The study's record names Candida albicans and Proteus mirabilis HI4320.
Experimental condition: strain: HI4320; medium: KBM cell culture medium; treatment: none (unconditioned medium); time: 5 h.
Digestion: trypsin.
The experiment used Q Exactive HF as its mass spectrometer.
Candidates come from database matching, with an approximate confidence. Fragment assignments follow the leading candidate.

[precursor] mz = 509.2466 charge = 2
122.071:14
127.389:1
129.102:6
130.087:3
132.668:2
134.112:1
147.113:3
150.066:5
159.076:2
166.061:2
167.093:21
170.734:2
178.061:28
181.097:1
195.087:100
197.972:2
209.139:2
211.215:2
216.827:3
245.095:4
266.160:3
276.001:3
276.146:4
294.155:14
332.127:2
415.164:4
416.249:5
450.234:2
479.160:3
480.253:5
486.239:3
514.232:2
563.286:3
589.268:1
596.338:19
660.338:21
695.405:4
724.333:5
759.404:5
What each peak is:
147.113	y1
480.253	y4
724.333	y6
195.087	b2
294.155	b3
129.102	y1-H2O
130.087	y1-NH3
416.249	y4-CH4SO
563.286	y5-CH4SO
660.338	y6-CH4SO
759.404	y7-CH4SO
276.146	b3-H2O
167.093	a2
266.160	a3
245.095	internal PM[Oxidation]
332.127	internal PM[Oxidation]S
479.160	internal PM[Oxidation]SM[Oxidation]
Peptide call: GHVPM[Oxidation]SM[Oxidation]VK
Confidence in the match: secure, 99%
Intensity explained: 67%; Bond coverage: 4 of 8; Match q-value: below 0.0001; Protein's organism: Proteus mirabilis